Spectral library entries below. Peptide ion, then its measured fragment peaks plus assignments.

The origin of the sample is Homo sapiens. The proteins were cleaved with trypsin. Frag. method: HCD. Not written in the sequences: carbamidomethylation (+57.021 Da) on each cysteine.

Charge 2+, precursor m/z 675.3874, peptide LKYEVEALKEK
	{129.1022, 100} [y1-H2O]
	{1108.5879, 77} [y9]
	{242.1859, 28} [b2]
	{945.5236, 23} [y8]
	{618.8446, 23} [y10^2]
	{816.4823, 18} [y7]
	{717.4172, 13} [y6]
	{405.2495, 12} [b3]
	{404.2506, 11} [y3]
	{588.3713, 9} [y5]
	{962.4819, 8}
	{147.1127, 7} [y1]
	{258.1447, 7} [y2-H2O]
	{276.1553, 7} [y2]
	{320.1597, 6}
	{449.2027, 6}
	{517.3343, 5} [y4]
	{554.7977, 5} [y9^2]
	{705.3443, 5}
	{833.4374, 5} [b7]
	{293.1127, 5} [int. YE]
	{924.3518, 4}
	{225.1592, 4} [b2-NH3]
	{826.3657, 4}
	{131.0816, 4}
	{136.0757, 4} [imm. Y]
	{666.8835, 4} [precursor-H2O^2 iso1]
	{240.1337, 3}
	{610.3338, 3} [y10-NH3^2]
	{387.2397, 3} [b3-H2O]
	{592.2612, 3}
	{927.5198, 3} [y8-H2O]
	{1090.5830, 3} [y9-H2O]
	{392.1811, 3} [int. YEV]
	{534.2940, 3} [b4]
	{1203.6553, 3} [b10]
	{130.0862, 3} [y1-NH3]
	{197.1647, 3}
	{666.3876, 3} [precursor-H2O^2]
	{442.2659, 3} [int. EALK]
	{609.8373, 3} [y10-H2O^2]
	{265.1175, 3} [int. YE-CO]
	{633.3586, 3} [b5]
	{201.1231, 3}
	{799.4113, 2}
	{300.1558, 2} [int. VEA]
	{386.2385, 2} [y3-H2O]
	{185.1285, 2} [int. AL]
	{1234.5736, 2}
	{159.0765, 2}
	{157.0970, 2}
	{1035.3774, 2}
	{670.3703, 2}
	{359.2044, 2}
	{429.1994, 2} [int. EVEA]
	{980.4849, 2}
	{242.1490, 2}
	{699.4016, 2} [y6-H2O]
	{677.3475, 2}
	{944.4761, 2}
	{521.2229, 2} [int. YEVE]
	{762.4050, 2} [b6]
	{548.2742, 2}
	{542.2853, 2}
Confidence in the match: 99%

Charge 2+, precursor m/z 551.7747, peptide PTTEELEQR
	{454.9743, 100}
	{904.4418, 95} [y7]
	{303.1790, 78} [y2]
	{674.3477, 53} [y5]
	{479.9739, 47}
	{232.0618, 41}
	{1005.4882, 39} [y8]
	{905.4310, 37}
	{803.3901, 37} [y6]
	{171.1132, 24} [a2]
	{545.3045, 23} [y4]
	{496.9885, 22}
	{422.2167, 20}
	{175.1195, 18} [y1]
	{656.3391, 15} [y5-H2O]
	{510.2329, 15}
	{266.1265, 15}
	{490.9609, 14}
	{724.8027, 14}
	{239.0959, 13}
	{285.1666, 13} [y2-H2O]
	{509.5576, 12}
	{256.0020, 12}
	{524.2352, 12}
	{520.9931, 12}
	{465.9594, 11}
	{394.2213, 11}
	{509.9926, 11}
	{433.2245, 11}
	{199.1090, 10} [b2]
	{284.1269, 9}
	{110.0720, 9}
	{181.0983, 9} [b2-H2O]
	{241.5034, 8}
	{113.3834, 8}
	{213.9936, 8}
	{174.5524, 7}
	{152.4561, 6}
	{131.7723, 6}
Confidence in the match: 99%

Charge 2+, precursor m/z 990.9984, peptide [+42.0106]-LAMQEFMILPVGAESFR
	{862.4365, 100} [y8]
	{615.2773, 66} [b5]
	{975.5209, 50} [y9]
	{227.1378, 40} [b2]
	{258.1073, 39} [int. QE]
	{358.1774, 29} [b3]
	{1088.6052, 29} [y10]
	{104.0526, 27} [imm. M]
	{762.3452, 25} [b6]
	{260.1049, 22} [int. MQ]
	{120.0802, 21} [imm. F]
	{175.1180, 19} [y1]
	{1219.6422, 18} [y11]
	{389.1469, 17} [int. MQE]
	{486.2356, 16} [b4]
	{1366.7157, 14} [y12]
	{405.1750, 14} [int. QEF]
	{129.1017, 13}
	{331.1415, 12} [int. AMQ]
	{460.1823, 11} [int. AMQE]
	{666.3146, 11} [y6]
	{409.2177, 11} [y3]
	{156.1009, 8} [b1]
	{1495.7495, 8} [y13]
	{110.0711, 8}
	{169.1326, 8} [int. PV-CO]
	{183.1485, 7} [int. LP-CO]
	{845.4195, 7}
	{203.0842, 7} [int. AM]
	{211.1438, 7} [int. LP]
	{197.1273, 6} [int. PV]
	{282.1794, 6}
	{101.0706, 6} [imm. Q]
	{325.1846, 6} [int. PVGA]
	{1496.7213, 5}
	{212.1021, 5}
	{601.2646, 5}
	{136.0752, 5}
	{147.1121, 5}
	{127.0861, 5}
	{115.0864, 5}
	{330.1813, 5} [a3]
	{1368.6891, 5}
	{454.2286, 4} [int. PVGAE]
	{1090.5890, 4}
	{844.4238, 4} [y8-H2O]
	{128.1064, 4} [a1]
	{155.0808, 4}
	{169.0962, 4}
	{241.0807, 4}
	{566.3564, 4}
	{202.0809, 4}
	{130.0855, 4}
	{445.2047, 4}
	{226.1178, 4}
	{201.1230, 3}
	{375.2027, 3}
	{254.1475, 3} [int. PVG]
	{230.1133, 3} [int. QE-CO]
	{175.0887, 3} [int. AM-CO]
	{227.1743, 3} [int. IL]
	{240.0959, 3} [int. QE-H2O]
	{667.3294, 2}
	{167.0803, 2}
Confidence in the match: 99%

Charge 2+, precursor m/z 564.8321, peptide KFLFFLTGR
	{853.4937, 100} [y7]
	{1000.5617, 78} [y8]
	{740.4097, 71} [y6]
	{129.1024, 64}
	{593.3408, 40} [y5]
	{231.1490, 16}
	{446.2721, 14} [y4]
	{120.0811, 10} [imm. F]
	{276.1701, 10} [b2]
	{371.2462, 9} [b3-H2O]
	{389.2545, 8} [b3]
	{556.3188, 8} [precursor-NH3^2]
	{197.1652, 8}
	{261.1602, 8} [int. FL]
	{408.2293, 8} [int. FLF]
	{259.1426, 8} [b2-NH3]
	{333.1887, 7} [y3]
	{233.1652, 6} [int. FL-CO]
	{258.1598, 6} [b2-H2O]
	{1010.5507, 5}
	{175.1190, 4} [y1]
	{536.3216, 4} [b4]
	{361.2581, 4} [a3]
	{232.1392, 4} [y2]
	{316.1612, 2} [y3-NH3]
	{158.0922, 2} [y1-NH3]
	{508.3315, 2} [a4]
	{362.2081, 2} [int. FLT]
	{295.1431, 2} [int. FF]
	{372.2298, 2} [b3-NH3]
	{215.1140, 2} [y2-NH3]
	{723.3792, 1} [y6-NH3]
	{549.3132, 1}
	{979.3766, 1}
	{429.2430, 1} [y4-NH3]
	{267.1480, 1} [int. FF-CO]
	{505.7776, 1}
	{354.2194, 1}
	{800.3970, 1}
	{892.0859, 1}
	{902.2550, 1}
	{248.1759, 1} [a2]
	{520.4567, 1}
	{505.9109, 1}
	{493.3337, 1}
Confidence in the match: 99%